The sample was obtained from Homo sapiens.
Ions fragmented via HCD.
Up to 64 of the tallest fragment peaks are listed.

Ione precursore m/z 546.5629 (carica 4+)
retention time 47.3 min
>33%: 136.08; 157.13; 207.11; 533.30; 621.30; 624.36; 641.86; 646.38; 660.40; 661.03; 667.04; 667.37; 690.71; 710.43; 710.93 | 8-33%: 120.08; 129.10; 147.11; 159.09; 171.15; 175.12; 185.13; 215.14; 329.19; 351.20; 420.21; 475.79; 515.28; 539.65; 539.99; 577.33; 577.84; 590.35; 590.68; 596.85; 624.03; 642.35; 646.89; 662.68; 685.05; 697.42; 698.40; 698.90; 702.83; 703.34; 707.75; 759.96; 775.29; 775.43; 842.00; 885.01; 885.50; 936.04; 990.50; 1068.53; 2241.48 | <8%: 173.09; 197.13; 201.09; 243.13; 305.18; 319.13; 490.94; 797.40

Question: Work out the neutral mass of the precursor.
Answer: The calculation (m/z − 1.00728) × 4 returns 2182.222 Da.

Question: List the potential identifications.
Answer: LAETSYVKVLEHVVRVNAR, 99%

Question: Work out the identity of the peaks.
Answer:
  175.12 y1
  475.79 y8^2+
  596.85 y10^2+
  646.38 y11^2+
  710.43 y12^2+
  759.96 y13^2+
  885.01 y15^2+
  590.35 y15^3+
  624.03 y16^3+
  667.04 y17^3+
  690.71 y18^3+
  185.13 b2
  697.42 y6-NH3
  157.13 a2
  136.08 Imm-Y
  590.68 y15^3+ isotope
  624.36 y16^3+ isotope
  667.37 y17^3+ isotope

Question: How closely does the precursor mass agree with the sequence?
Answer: Against the calculated m/z of 546.5628, the error is +0.1 ppm.

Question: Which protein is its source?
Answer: Melanoma-associated antigen 4 (MAGEA4, P43358), residues 279 to 297 (other genes whose proteins hold it: 1).

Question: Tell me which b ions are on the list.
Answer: b2.